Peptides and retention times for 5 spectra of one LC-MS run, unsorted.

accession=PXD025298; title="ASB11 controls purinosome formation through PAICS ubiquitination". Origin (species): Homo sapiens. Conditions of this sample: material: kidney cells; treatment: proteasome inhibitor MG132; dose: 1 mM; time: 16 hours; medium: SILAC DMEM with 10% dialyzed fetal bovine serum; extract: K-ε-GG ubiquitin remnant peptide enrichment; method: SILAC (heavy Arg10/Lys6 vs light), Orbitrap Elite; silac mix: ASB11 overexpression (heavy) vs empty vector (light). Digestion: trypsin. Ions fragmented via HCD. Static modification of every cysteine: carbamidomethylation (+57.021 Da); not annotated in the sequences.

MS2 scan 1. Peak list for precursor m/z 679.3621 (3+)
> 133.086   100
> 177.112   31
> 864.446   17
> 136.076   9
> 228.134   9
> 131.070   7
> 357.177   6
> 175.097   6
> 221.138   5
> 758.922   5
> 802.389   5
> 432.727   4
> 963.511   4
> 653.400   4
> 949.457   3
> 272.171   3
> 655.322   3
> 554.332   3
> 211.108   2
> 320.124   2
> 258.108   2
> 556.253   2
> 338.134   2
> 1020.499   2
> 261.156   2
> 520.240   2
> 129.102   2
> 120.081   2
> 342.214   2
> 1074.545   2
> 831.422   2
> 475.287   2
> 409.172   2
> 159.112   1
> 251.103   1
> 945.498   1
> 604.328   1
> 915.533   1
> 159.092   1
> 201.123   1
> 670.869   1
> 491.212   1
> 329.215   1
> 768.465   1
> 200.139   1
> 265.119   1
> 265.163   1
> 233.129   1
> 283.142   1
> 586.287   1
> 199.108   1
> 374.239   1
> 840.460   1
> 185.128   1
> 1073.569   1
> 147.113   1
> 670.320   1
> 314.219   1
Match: VQEYPTLK[GG]VPYETLNK (firm)
Ions assigned: y1 = 147.113, y2 = 261.156, y3 = 374.239, y4 = 475.287, y5 = 604.328, y7 = 864.446, y7²⁺ = 432.727, y8 = 963.511, y12²⁺ = 758.922, y13²⁺ = 840.460, b2 = 228.134, b3 = 357.177, b4 = 520.240, b7 = 831.422, b8 = 1073.569, y1-H2O = 129.102, b2-NH3 = 211.108, a2 = 200.139, int(EYPT) = 491.212, int(PTLK[GG]) = 554.332, int(PTLK[GG]V) = 653.400, immonium Y = 136.076
Elution time: 54.0 minutes

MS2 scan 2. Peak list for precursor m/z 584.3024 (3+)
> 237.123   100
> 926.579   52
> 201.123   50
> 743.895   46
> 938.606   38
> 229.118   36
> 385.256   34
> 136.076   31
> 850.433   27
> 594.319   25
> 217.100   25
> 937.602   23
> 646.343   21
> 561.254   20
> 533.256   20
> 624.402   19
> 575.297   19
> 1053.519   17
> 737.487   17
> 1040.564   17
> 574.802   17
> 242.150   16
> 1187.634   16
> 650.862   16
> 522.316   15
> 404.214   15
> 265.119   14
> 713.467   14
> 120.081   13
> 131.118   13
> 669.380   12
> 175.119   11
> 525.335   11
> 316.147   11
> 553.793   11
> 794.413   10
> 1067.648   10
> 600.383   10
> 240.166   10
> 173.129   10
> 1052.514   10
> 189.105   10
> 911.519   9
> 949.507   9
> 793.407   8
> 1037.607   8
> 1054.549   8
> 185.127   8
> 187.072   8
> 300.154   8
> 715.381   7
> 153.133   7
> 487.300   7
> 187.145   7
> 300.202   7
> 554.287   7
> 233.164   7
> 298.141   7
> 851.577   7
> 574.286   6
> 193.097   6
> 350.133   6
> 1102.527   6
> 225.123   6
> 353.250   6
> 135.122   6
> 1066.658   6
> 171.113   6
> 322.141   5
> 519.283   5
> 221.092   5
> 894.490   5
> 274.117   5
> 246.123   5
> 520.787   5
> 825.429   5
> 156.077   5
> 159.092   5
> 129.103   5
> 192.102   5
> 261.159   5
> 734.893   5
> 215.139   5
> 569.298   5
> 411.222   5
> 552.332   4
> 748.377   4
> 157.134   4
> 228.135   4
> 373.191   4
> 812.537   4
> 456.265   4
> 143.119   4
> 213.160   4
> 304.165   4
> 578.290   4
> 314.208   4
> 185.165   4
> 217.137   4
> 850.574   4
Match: TYGEIFEK[GG]FHPIR (firm)
Ions assigned: y1 = 175.119, y3 = 385.256, y4 = 522.316, y5 = 669.380, y6 = 911.519, y6²⁺ = 456.265, y7 = 1040.564, y7²⁺ = 520.787, y8 = 1187.634, y8²⁺ = 594.319, y9²⁺ = 650.862, y10²⁺ = 715.381, y11²⁺ = 743.895, y12²⁺ = 825.429, b2 = 265.119, b3 = 322.141, y6-NH3 = 894.490, y11-H2O²⁺ = 734.893, a2 = 237.123, int(GEI) = 300.154, int(YGE) = 350.133, immonium F = 120.081, immonium Y = 136.076
Elution time: 56.4 minutes

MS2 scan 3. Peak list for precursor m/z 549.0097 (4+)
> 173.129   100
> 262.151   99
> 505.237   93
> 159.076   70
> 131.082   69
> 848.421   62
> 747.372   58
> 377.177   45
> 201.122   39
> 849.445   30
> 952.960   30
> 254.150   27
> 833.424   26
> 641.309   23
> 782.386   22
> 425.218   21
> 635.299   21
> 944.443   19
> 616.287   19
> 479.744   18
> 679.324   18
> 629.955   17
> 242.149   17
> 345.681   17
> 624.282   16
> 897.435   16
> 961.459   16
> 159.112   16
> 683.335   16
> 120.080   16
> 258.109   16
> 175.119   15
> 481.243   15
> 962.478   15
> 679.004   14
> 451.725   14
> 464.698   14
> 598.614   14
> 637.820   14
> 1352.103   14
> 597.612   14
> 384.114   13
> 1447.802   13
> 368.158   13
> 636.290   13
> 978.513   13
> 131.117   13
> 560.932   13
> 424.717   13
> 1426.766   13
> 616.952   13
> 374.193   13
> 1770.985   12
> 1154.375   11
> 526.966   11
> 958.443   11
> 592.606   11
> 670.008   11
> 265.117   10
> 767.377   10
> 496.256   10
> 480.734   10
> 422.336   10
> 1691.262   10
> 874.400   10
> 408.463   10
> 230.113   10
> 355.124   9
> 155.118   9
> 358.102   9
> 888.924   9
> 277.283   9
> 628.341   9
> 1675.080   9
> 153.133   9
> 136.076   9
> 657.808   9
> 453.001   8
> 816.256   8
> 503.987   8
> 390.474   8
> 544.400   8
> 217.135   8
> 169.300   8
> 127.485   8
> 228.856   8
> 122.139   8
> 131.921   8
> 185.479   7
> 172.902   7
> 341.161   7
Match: ASLQETHFDSTQTK[GG]QDSR (firm)
Ions assigned: y1 = 175.119, y2 = 262.151, y3 = 377.177, y4 = 505.237, y5 = 747.372, y5²⁺ = 374.193, y6 = 848.421, y6²⁺ = 424.717, y12²⁺ = 782.386, y14²⁺ = 897.435, y14³⁺ = 598.614, y15²⁺ = 961.459, y15³⁺ = 641.309, y16³⁺ = 679.004, b2 = 159.076, b7 = 767.377, y7-H2O = 958.443, y7-H2O²⁺ = 479.744, y14-NH3²⁺ = 888.924, y15-NH3²⁺ = 952.960, b3-H2O = 254.150, a2 = 131.082, int(SL-CO) = 173.129, int(SL) = 201.122, int(TQ) = 230.113, int(LQ) = 242.149, int(QE) = 258.109, int(ETH) = 368.158, immonium F = 120.080
Elution time: 25.5 minutes

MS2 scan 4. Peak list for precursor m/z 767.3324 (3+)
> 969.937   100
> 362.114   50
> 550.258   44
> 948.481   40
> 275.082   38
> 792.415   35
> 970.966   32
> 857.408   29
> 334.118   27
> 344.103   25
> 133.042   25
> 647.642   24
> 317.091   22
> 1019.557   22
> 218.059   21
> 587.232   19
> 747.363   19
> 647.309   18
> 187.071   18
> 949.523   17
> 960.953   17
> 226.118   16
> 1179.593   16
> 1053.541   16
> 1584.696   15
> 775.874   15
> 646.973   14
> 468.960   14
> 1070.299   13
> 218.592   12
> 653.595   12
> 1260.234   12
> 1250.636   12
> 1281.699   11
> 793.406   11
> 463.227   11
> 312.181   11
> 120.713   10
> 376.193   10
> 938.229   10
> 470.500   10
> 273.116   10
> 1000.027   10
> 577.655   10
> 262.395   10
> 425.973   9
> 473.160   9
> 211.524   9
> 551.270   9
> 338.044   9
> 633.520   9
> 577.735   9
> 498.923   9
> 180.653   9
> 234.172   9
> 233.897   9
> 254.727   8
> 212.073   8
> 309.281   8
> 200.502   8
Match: CGGSPGAYGGGEACAGVK[GG]SSGSGR (firm)
Ions assigned: y4 = 376.193, y5 = 463.227, y6 = 550.258, y7 = 792.415, y9 = 948.481, y10 = 1019.557, y11 = 1179.593, y12 = 1250.636, y15²⁺ = 747.363, y16²⁺ = 775.874, y17²⁺ = 857.408, y20²⁺ = 969.937, b2 = 218.059, b3 = 275.082, b4 = 362.114, b7 = 587.232, y20-H2O²⁺ = 960.953, b4-H2O = 344.103, a1 = 133.042, a4 = 334.118, int(GE) = 187.071, int(PGA) = 226.118, y6 iso1 = 551.270, y7 iso1 = 793.406
Elution time: 23.5 minutes

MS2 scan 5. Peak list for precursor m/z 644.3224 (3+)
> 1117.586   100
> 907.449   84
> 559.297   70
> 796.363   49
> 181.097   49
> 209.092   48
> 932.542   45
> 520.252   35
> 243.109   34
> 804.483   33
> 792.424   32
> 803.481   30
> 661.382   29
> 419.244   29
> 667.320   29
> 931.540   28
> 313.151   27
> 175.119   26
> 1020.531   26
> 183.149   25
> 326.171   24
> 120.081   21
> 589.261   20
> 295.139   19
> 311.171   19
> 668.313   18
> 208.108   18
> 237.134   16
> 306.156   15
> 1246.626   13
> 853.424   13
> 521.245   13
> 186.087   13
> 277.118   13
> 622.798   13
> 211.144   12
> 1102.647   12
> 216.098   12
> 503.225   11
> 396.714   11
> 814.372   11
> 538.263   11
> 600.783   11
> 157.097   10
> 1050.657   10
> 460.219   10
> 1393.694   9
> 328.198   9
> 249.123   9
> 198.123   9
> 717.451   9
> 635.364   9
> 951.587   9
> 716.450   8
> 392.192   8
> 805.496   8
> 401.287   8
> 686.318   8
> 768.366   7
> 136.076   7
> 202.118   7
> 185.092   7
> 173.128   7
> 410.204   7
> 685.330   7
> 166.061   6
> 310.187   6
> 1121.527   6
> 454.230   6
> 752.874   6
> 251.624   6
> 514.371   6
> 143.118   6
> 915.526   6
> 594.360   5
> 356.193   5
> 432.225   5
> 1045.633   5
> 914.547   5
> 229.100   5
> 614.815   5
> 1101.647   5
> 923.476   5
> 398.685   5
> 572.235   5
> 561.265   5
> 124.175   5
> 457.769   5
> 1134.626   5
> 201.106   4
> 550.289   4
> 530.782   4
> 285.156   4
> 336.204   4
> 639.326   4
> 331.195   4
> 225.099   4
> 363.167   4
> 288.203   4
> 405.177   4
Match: QPPSQFEPLDMK[GG]LMR (firm)
Ions assigned: y1 = 175.119, y2 = 306.156, y3 = 419.244, y4 = 661.382, y4²⁺ = 331.195, y5 = 792.424, y5²⁺ = 396.714, y6 = 907.449, y6²⁺ = 454.230, y7 = 1020.531, y8 = 1117.586, y8²⁺ = 559.297, y9 = 1246.626, y10 = 1393.694, y13²⁺ = 853.424, b4 = 410.204, b5 = 538.263, b6 = 685.330, b7 = 814.372, y8-H2O²⁺ = 550.289, y9-H2O²⁺ = 614.815, y11-NH3²⁺ = 752.874, b2-H2O = 208.108, b2-NH3 = 209.092, b4-H2O = 392.192, b5-H2O = 520.252, b6-H2O = 667.320, b7-H2O = 796.363, b10-H2O = 1121.527, a2 = 198.123, int(PS-CO) = 157.097, int(PL-CO) = 183.149, int(PS) = 185.092, int(PL) = 211.144, int(SQ) = 216.098, int(FE-CO) = 249.123, int(FE) = 277.118, int(PSQ-H2O) = 295.139, int(PSQ) = 313.151, int(PLD) = 326.171, int(SQF) = 363.167, int(QFE) = 405.177, int(PSQF) = 460.219, int(PSQFE) = 589.261, int(PPSQFE) = 686.318, immonium F = 120.081, b6-H2O iso1 = 668.313
Elution time: 60.5 minutes